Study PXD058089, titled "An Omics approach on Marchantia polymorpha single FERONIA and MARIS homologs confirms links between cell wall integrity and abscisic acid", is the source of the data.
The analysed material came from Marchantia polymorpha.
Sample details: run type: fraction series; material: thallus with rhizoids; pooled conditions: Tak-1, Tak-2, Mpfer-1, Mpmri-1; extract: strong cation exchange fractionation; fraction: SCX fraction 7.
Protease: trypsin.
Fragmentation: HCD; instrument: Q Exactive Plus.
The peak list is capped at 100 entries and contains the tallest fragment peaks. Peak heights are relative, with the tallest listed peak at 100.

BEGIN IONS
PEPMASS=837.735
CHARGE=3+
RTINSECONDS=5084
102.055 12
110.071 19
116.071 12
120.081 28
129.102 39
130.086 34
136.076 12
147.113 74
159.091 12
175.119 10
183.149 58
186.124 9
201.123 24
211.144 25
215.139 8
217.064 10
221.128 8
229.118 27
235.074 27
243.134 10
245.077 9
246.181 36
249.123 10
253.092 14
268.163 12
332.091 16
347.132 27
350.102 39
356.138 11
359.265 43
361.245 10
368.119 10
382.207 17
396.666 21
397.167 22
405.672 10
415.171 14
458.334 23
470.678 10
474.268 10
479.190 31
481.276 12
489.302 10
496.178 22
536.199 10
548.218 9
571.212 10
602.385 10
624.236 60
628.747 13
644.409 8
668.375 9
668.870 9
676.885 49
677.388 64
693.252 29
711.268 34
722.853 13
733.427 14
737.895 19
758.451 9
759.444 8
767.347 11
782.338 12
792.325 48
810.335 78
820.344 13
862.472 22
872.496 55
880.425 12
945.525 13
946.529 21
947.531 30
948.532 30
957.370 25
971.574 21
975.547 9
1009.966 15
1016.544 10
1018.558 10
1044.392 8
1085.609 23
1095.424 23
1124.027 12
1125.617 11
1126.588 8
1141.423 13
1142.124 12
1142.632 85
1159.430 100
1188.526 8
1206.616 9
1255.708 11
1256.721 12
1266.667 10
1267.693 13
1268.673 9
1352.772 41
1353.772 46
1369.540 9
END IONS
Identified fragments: 110.07 Imm-H, 129.10 y1-H2O+, 130.09 y1-NH3+, 147.11 y1+, 159.09 Imm-W, 183.15 PL-CO internal, 211.14 PL internal, 217.06 M(+15.99)S-H2O internal, 235.07 M(+15.99)S internal, 246.18 y2+, 253.09 b2+, 268.16 PLG internal, 332.09 M(+15.99)SD-H2O internal, 347.13 b6-H2O++, 350.10 M(+15.99)SD internal, 356.14 b6++, 359.27 y3+, 368.12 b3+, 382.21 PLGN internal, 396.67 b7-H2O++, 405.67 b7++, 415.17 NNW internal, 458.33 y4+, 470.68 b8-NH3++, 479.19 b8++, 481.28 PLGNV internal, 496.18 b4+, 571.21 b10-H2O++, 624.24 b5+, 628.75 b11++, 644.41 y5+, 668.38 y12-NH3++, 676.89 y12++, 677.39 y12++ isotope, 693.25 b6-H2O+, 711.27 b6+, 758.45 y6+, 782.34 a7+, 792.33 b7-H2O+, 810.34 b7+, 872.50 y7+, 957.37 b8+, 971.57 y8+, 1085.61 y9+, 1095.42 b10-CH4SO+, 1141.42 b10-H2O+, 1142.63 y10+, 1159.43 b10+, 1255.71 y11+, 1256.72 y11+ isotope, 1352.77 y12+, 1353.77 y12+ isotope
Candidate: HDDQQSVM(+15.99)SDPLGNVNNWVLVK - 0.99
Formula: C107H167N31O37S | Theoretical neutral mass: 2510.1860 Da | Matched intensity: 71% | Order not shown by the fragments: H1-D2, S9-D10